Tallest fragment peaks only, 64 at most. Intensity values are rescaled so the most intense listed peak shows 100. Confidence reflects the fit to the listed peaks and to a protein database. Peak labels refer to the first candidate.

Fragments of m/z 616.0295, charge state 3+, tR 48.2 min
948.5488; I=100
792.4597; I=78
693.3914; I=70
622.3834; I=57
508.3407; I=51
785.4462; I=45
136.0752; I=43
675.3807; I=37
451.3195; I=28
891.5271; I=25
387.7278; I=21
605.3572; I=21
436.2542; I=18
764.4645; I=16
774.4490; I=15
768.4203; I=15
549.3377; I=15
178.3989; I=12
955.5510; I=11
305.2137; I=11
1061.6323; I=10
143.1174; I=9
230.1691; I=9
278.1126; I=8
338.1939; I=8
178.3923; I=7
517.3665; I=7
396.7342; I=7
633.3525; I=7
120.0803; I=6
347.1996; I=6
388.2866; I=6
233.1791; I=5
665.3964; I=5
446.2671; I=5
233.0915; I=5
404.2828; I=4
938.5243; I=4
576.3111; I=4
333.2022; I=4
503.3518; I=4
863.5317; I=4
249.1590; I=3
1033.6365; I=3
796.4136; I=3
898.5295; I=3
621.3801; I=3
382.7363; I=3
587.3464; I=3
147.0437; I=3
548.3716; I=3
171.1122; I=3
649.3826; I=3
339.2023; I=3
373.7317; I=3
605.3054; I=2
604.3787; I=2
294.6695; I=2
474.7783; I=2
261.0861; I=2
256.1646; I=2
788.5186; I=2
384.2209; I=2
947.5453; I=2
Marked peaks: y1 451.3195; y2 508.3407; y3 622.3834; y4 785.4462; y5 898.5295; y6 955.5510; b1 436.2542; b2 549.3377; b4 693.3914; b5 792.4597; b6 891.5271; b7 948.5488; b8 1061.6323; y3-17 605.3572; y4-17 768.4203; y6-17 938.5243; b4-18 675.3807; b5-18 774.4490; a4 665.3964; a5 764.4645; a6 863.5317; a8 1033.6365; internal IG-28 143.1174; internal IG 171.1122; internal VVG 256.1646; internal YN 278.1126; Imm-Y 136.0752; tag ion 305.2137
Proposed sequence: [TMTpro]-MIGSVVGIYNGK[TMTpro] - 99%
Modifications: a TMTpro tag on the N-terminus and a TMTpro tag on K12
Calculated monoisotopic mass: 1845.0679 Da
Matched intensity: 80%
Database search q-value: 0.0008
From protein: Small ribosomal subunit protein uS19 (RPS15, Q01855)
Position in protein: 89-100
Cleavage: one end was not made by the enzyme
Order taken from the database: G3-S4

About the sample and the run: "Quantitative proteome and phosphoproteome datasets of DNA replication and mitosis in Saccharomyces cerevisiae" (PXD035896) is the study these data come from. Material from Saccharomyces cerevisiae was analysed. Recorded for this sample: strain: W303; material: cells; genotype: wild type; medium: YEPD (yeast extract, peptone, glucose); method: TMT isobaric labelling. Digestion was done with trypsin. Ion dissociation was performed by HCD.